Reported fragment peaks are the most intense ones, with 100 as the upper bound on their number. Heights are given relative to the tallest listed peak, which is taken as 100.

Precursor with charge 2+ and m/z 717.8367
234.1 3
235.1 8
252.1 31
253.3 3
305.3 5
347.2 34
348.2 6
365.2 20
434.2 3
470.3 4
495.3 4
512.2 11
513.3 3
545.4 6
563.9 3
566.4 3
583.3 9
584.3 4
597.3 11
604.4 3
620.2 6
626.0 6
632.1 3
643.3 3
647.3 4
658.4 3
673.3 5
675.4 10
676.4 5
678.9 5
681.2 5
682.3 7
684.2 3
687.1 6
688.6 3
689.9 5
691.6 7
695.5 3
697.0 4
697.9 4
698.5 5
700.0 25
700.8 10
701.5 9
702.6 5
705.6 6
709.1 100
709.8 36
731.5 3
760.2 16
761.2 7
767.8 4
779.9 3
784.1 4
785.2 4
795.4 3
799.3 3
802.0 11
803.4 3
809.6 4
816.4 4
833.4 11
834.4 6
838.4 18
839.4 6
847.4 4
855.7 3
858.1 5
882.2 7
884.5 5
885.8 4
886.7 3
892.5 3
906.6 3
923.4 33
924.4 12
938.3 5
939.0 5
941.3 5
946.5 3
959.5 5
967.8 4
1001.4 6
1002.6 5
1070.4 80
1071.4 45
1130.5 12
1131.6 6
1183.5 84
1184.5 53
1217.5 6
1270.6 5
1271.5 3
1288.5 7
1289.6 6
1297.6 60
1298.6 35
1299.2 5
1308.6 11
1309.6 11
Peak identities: precursor-H2O++ = 709.1, y9+ = 1183.5, y8+ = 1070.4, y10+ = 1297.6, y9+ M+1 = 1184.5, y8+ M+1 = 1071.4, y10+ M+1 = 1298.6, b3-H2O+ = 347.2, y7+ = 923.4, b2+ = 252.1, b3+ = 365.2, b6+ = 838.4, y6+ = 760.2, b8+ = 1130.5, y7+ M+1 = 924.4, b4+ = 512.2, y5+ = 597.3, b5+ = 675.4, y9-H2O++ = 583.3, b2-NH3+ = 235.1, y6+ M+1 = 761.2, b10+ = 1288.5, b6+ M+1 = 839.4, b9+ = 1217.5, b10+ M+1 = 1289.6, b8+ M+1 = 1131.6, b7+ = 1001.4, b5+ M+1 = 676.4, b10-H2O+ = 1270.6, b4-NH3+ = 495.3, a5+ = 647.3, b4+ M+1 = 513.3, y4+ = 434.2, b2-H2O+ = 234.1
Top candidate: HNIFYYYESAK
Probability correct: 0.99
Mods: none
Molecular formula: C69H91N15O19
Matched intensity: 67%
Bonds covered: 10 of 10
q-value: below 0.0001

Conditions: The sample originates from Magallana gigas. Sample details: material: gill mitochondria; extract: phosphoprotein-enriched mitochondrial proteins. Proteolysis: trypsin. Low-resolution MS/MS; allow 0.5 m/z on fragment masses.